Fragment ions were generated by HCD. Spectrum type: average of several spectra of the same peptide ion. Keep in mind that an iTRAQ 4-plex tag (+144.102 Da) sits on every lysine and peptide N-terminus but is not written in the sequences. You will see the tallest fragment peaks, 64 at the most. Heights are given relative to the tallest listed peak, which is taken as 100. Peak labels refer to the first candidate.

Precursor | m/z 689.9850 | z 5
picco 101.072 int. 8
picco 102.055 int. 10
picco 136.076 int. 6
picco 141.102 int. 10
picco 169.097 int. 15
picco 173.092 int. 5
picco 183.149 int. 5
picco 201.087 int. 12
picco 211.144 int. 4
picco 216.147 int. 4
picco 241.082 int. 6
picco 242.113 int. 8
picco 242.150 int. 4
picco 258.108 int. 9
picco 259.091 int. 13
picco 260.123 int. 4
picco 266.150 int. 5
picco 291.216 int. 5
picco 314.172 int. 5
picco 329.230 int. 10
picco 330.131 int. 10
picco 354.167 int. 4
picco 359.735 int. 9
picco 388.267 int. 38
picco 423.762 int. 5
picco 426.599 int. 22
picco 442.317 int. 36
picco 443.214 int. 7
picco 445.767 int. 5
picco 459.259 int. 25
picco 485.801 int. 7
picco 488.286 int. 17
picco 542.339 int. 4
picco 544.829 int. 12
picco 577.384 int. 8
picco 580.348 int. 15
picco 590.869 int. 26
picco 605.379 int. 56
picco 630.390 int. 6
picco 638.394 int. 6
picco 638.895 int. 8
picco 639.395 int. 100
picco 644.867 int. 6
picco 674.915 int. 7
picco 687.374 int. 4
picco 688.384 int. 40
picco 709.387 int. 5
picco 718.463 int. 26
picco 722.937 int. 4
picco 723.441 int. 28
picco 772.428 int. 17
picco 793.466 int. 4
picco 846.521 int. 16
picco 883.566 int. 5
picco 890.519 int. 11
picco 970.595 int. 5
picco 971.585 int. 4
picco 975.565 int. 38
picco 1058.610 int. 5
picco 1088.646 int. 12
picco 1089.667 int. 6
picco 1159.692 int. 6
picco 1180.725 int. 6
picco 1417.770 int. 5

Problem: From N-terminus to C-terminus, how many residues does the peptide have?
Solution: It has 28 residues.

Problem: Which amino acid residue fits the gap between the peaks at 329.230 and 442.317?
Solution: Subtraction gives 113.087, which matches the residue mass of leucine or isoleucine (L/I) (113.084).

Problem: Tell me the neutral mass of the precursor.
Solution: Applying (m/z − 1.00728) × 5 yields 3444.889 Da.

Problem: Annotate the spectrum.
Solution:
- 639.40: y10-H3PO4++
- 605.38: b4
- 688.38: y10++
- 388.27: y2
- 975.57: b7
- 442.32: b3
- 723.44: y12-H3PO4++
- 718.46: b5
- 590.87: y9-H3PO4++
- 459.26: y10+++
- 772.43: y12++
- 846.52: b6
- 169.10: internal PA
- 259.09: internal EE
- 201.09: internal AE
- 1088.65: b8
- 329.23: b2
- 102.06: immonium E
- 141.10: internal PA-CO
- 330.13: internal AEE
- 258.11: internal QE
- 101.07: immonium Q
- 242.11: internal SGP
- 577.38: a4
- 485.80: y7-H3PO4++
- 443.21: internal ELAE
- 674.92: y11-H3PO4++
- 136.08: immonium Y
- 1089.67: b8 isotope
- 1159.69: b9
- 241.08: internal EE-H2O
- 1180.73: y9-H3PO4
- 173.09: internal TA
- 970.60: y7-H3PO4
- 883.57: y6-H3PO4
- 291.22: y1
- 1417.77: b11
- 314.17: internal ELA
- 183.15: internal LP-CO
- 266.15: internal PAP
- 260.12: internal STA
- 216.15: b1
- 242.15: internal LQ
- 542.34: y8-H3PO4++
- 971.59: y7-H3PO4 isotope
- 211.14: internal LP

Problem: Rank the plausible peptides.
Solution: ALLYLQELAEELSTALPAPPLSGPKS[Phospho]PK, fairly confident